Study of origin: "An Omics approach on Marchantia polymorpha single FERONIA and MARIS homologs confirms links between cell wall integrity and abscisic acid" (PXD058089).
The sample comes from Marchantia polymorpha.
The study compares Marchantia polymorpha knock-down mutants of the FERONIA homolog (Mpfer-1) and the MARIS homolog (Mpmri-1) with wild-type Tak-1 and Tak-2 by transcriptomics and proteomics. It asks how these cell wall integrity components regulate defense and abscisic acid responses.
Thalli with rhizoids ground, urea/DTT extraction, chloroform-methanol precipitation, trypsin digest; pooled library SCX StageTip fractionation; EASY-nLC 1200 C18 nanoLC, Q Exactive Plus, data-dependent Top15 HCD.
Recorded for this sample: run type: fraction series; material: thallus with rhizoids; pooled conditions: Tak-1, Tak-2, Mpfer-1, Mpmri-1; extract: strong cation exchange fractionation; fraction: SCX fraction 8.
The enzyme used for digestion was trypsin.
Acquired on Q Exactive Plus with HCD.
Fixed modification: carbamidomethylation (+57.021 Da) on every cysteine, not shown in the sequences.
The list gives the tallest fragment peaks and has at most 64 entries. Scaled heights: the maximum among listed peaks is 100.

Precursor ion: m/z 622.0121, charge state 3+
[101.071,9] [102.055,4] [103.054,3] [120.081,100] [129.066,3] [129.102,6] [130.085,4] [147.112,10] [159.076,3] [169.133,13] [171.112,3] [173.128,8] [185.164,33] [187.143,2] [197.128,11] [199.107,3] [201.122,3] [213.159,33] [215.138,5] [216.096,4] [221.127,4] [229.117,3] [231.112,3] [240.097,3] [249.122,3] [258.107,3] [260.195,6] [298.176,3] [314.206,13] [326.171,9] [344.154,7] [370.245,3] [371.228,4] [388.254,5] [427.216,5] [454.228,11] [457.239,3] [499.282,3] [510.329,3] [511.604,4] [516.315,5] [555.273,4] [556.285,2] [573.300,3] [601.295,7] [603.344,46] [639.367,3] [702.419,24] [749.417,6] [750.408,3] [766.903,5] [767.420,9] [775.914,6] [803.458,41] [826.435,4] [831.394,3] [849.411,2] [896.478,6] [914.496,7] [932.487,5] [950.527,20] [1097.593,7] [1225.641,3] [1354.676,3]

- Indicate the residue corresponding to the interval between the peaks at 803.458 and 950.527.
  Here the gap is 147.069, a match for phenylalanine (F) with its residue mass of 147.068.

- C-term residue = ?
  Lysine, i.e. K.

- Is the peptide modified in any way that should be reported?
  No reportable modification.

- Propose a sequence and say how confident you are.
  1. VLTPVEQFFTVSQQLK (0.99)

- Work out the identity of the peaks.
  imm(Q) 101.071, imm(E) 102.055, imm(F) 120.081, y1-H2O 129.102, y1-NH3 130.085, y1 147.112, int. PV-CO 169.133, int. TP-CO 171.112, int. TV-CO 173.128, a2 185.164, int. LT-CO 187.143, int. PV 197.128, int. TP 199.107, int. TV 201.122, b2 213.159, int. LT 215.138, int. SQ 216.096, int. FT-CO 221.127, int. VE 229.117, int. FT-H2O 231.112, int. EQ-H2O 240.097, int. FT 249.122, int. EQ 258.107, y2 260.195, int. TPV 298.176, b3 314.206, int. PVE 326.171, int. SQQ 344.154, y3-H2O 370.245, y3-NH3 371.228, y3 388.254, int. TPVE 427.216, int. PVEQ 454.228, int. SQQL 457.239, y4-NH3 499.282, b5 510.329, y4 516.315, int. PVEQF 601.295, y5 603.344, b6 639.367, y6 702.419, b7-H2O 749.417, b7-NH3 750.408, y13-H2O++ 766.903, b7 767.420, y13++ 775.914, y7 803.458, y14++ 826.435, b8-H2O 896.478, b8 914.496, y8 950.527, y9 1097.593, y10 1225.641

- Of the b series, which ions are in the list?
  b2, b3, b5, b6, b7 and b8.

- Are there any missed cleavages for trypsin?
  Missed sites: 0.

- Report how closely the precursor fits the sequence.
  Error +0.1 ppm vs. calculated m/z 622.0120.

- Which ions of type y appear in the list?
  y1, y2, y3, y4, y5, y6, y7, y8, y9, y10, y13 and y14.